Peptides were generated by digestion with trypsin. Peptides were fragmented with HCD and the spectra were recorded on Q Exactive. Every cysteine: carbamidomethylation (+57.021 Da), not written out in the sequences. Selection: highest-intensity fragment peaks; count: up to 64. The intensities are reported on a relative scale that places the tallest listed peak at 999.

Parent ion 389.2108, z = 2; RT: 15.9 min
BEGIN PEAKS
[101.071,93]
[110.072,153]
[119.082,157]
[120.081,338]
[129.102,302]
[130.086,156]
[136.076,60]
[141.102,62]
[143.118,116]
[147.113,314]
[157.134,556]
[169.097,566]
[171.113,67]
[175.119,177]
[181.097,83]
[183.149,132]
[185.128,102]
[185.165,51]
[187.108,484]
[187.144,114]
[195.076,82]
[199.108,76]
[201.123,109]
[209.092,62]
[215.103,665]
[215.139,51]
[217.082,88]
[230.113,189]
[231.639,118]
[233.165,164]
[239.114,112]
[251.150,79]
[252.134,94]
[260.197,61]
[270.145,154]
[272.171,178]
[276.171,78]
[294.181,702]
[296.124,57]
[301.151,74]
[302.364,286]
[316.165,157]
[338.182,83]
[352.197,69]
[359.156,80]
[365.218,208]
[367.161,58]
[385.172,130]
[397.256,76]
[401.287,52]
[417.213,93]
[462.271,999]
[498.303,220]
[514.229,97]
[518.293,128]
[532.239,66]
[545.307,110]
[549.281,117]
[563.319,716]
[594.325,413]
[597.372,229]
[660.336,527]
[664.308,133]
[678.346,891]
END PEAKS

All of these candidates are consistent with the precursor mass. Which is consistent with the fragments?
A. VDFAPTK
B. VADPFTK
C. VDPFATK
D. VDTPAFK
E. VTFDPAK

VDTPAFK, labeled D. The matched b and y ions number 4 for A, 3 for B, 4 for C, 8 for D and 3 for E.

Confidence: 99%
Marked peaks:
F immonium: 120.081
y1-H2O: 129.102
y1-NH3: 130.086
internal-PA-CO: 141.102
y1: 147.113
internal-PA: 169.097
internal-TP-CO: 171.113
internal-TP-H2O: 181.097
a2: 187.108
internal-TP: 199.108
b2: 215.103
internal-DT: 217.082
y4++: 231.639
internal-TPA-H2O: 252.134
internal-TPA: 270.145
y2-H2O: 276.171
y2: 294.181
internal-PAF: 316.165
y3: 365.218
internal-DTPA: 385.172
internal-TPAF: 417.213
y4: 462.271
y5-H2O: 545.307
y5: 563.319
y6-H2O: 660.336
y6: 678.346